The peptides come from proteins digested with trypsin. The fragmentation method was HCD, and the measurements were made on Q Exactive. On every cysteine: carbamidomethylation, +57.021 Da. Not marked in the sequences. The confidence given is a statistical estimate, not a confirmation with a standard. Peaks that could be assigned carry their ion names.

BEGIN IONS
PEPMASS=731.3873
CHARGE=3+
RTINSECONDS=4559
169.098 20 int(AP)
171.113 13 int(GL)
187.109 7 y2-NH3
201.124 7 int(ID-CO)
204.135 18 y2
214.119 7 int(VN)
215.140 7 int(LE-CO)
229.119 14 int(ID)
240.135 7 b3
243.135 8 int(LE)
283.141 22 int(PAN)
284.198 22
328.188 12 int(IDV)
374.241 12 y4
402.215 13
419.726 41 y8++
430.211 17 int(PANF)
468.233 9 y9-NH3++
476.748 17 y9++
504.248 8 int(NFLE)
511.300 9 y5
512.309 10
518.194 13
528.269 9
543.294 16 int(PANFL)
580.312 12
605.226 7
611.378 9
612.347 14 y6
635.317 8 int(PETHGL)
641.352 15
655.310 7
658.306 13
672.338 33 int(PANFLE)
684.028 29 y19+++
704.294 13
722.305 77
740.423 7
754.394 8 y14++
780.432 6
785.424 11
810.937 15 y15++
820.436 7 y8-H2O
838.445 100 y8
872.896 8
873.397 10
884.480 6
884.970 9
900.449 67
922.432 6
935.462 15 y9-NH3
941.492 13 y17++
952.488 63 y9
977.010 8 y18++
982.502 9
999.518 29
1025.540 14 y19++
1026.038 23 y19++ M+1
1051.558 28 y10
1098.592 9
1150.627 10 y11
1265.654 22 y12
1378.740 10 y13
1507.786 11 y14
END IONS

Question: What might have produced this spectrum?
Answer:
1. AAPANFLEIDVVNPETHGLGK	99%